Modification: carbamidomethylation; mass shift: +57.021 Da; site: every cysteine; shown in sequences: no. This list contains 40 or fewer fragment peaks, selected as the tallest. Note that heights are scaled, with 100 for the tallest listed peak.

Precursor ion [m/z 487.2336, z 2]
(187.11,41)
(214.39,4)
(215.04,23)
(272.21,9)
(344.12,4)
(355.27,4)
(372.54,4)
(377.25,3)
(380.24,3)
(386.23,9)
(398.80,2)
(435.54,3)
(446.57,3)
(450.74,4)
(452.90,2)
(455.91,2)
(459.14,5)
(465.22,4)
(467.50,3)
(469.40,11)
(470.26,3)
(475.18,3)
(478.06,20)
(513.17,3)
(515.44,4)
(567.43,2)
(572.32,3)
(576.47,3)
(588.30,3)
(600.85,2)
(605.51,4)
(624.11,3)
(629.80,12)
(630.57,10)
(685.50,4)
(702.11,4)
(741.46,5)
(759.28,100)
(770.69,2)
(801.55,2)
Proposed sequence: TIEDENPR
How sure: 99%
Lower-ranked matches: none
Mods: none
Molecular formula: C39H64N12O17
Precursor error: +1.4 ppm
Intensity explained: 66%
Backbone bonds with an ion: 5 of 7
Source protein: Phosphoserine phosphatase (C8U37_11423, A0A2T5IHH9)
Species: Trichococcus patagoniensis
Order not fixed by the main ion series: T1-I2, P7-R8
Identified fragments:
(187.11,41) (a2)
(214.39,4) (?)
(215.04,23) (b2)
(272.21,9) (y2)
(344.12,4) (b3)
(355.27,4) (?)
(372.54,4) (?)
(377.25,3) (?)
(380.24,3) (y6^2)
(386.23,9) (y3)
(398.80,2) (?)
(435.54,3) (?)
(446.57,3) (?)
(450.74,4) (?)
(452.90,2) (?)
(455.91,2) (?)
(459.14,5) (b4)
(465.22,4) (?)
(467.50,3) (?)
(469.40,11) (?)
(470.26,3) (?)
(475.18,3) (?)
(478.06,20) (precursor-H2O^2)
(513.17,3) (?)
(515.44,4) (?)
(567.43,2) (?)
(572.32,3) (?)
(576.47,3) (?)
(588.30,3) (b5)
(600.85,2) (?)
(605.51,4) (?)
(624.11,3) (?)
(629.80,12) (?)
(630.57,10) (?)
(685.50,4) (?)
(702.11,4) (b6)
(741.46,5) (?)
(759.28,100) (y6)
(770.69,2) (?)
(801.55,2) (?)

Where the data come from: This one is from Trichococcus patagoniensis. Sample conditions: strain: DSM 18806T; material: cells; treatment: growth at 30 °C; extract: French press lysate, in-gel tryptic digest; fraction: gel slice b. Enzymatic digestion was performed using trypsin. Instrument and fragmentation method: LTQ Orbitrap, CID. Fragment tolerance: 0.5 m/z.